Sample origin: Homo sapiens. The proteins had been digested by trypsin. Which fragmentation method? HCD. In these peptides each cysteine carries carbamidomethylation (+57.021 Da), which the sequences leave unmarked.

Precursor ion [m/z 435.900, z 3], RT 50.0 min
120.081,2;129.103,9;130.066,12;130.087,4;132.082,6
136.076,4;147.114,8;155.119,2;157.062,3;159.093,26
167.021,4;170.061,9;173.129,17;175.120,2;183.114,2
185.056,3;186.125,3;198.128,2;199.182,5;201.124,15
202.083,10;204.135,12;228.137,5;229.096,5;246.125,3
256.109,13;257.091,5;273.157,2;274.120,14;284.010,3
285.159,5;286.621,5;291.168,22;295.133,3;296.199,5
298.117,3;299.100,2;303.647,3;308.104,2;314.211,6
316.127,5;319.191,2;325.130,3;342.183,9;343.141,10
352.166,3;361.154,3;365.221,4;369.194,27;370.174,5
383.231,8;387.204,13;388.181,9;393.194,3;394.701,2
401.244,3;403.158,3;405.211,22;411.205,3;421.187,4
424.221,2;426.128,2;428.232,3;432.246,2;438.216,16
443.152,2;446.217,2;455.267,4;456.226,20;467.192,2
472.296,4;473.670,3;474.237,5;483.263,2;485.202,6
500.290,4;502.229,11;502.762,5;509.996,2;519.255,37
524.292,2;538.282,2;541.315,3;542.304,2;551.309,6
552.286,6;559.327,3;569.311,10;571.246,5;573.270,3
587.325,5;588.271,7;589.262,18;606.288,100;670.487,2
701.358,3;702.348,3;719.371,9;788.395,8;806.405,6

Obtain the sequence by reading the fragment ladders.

The precursor at m/z 435.900, charge 3+, has a neutral mass of 1304.678 Da.

y ions, from the C-terminus, starting at water plus a proton (19.018):
y1 147.114: +128.096 = K
y2 204.135: +57.021 = G
y3 291.168: +87.033 = S
y4 405.211: +114.043 = N
y5 519.255: +114.044 = N
y6 606.288: +87.033 = S
y7 719.371: +113.083 = L/I
y8 806.405: +87.034 = S
The last y ion falls 499.28 short of MH+, which corresponds to a gap that this step does not resolve

Series: b; read from: N-terminus; start: a proton (1.007):
b2 274.120: +273.113 = possibly C(+57.02) + L/I, or S + W
b3 387.204: +113.084 = L/I
b4 500.290: +113.086 = L/I
b5 587.325: +87.035 = S

Result: {273.113}LLSLSNNSGK, incomplete where a mass is shown. Leu and Ile weigh the same, so both are written L.

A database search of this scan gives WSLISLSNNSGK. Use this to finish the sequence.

Gap 273.113 -> WS (273.111)
Its calculated mass is 1304.672 Da, and the precursor gives 1304.678.

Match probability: 0.99
What each peak is:
| m/z | ion |
|---|---|
| 129.10 | y(1)-H2O |
| 130.09 | y(1)-NH3 |
| 147.11 | y(1) |
| 159.09 | immonium W |
| 173.13 | internal SL-CO |
| 183.11 | internal SL-H2O |
| 186.13 | y(2)-H2O |
| 201.12 | internal SL |
| 202.08 | internal SN |
| 204.14 | y(2) |
| 229.10 | internal NN |
| 246.13 | a(2) |
| 256.11 | b(2)-H2O |
| 273.16 | y(3)-H2O |
| 274.12 | b(2) |
| 291.17 | y(3) |
| 295.13 | y(6)-NH3++ |
| 296.20 | internal SLI-H2O |
| 298.12 | internal SNN-H2O |
| 303.65 | y(6)++ |
| 314.21 | internal SLI |
| 316.13 | internal SNN |
| 369.19 | b(3)-H2O |
| 387.20 | b(3) |
| 388.18 | y(4)-NH3 |
| 394.70 | y(8)-H2O++ |
| 401.24 | internal SLIS |
| 403.16 | internal SNNS |
| 405.21 | y(4) |
| 472.30 | a(4) |
| 500.29 | b(4) |
| 502.23 | y(5)-NH3 |
| 519.26 | y(5) |
| 559.33 | a(5) |
| 569.31 | b(5)-H2O |
| 587.33 | b(5) |
| 589.26 | y(6)-NH3 |
| 606.29 | y(6) |
| 701.36 | y(7)-H2O |
| 702.35 | y(7)-NH3 |
| 719.37 | y(7) |
| 788.40 | y(8)-H2O |
| 806.41 | y(8) |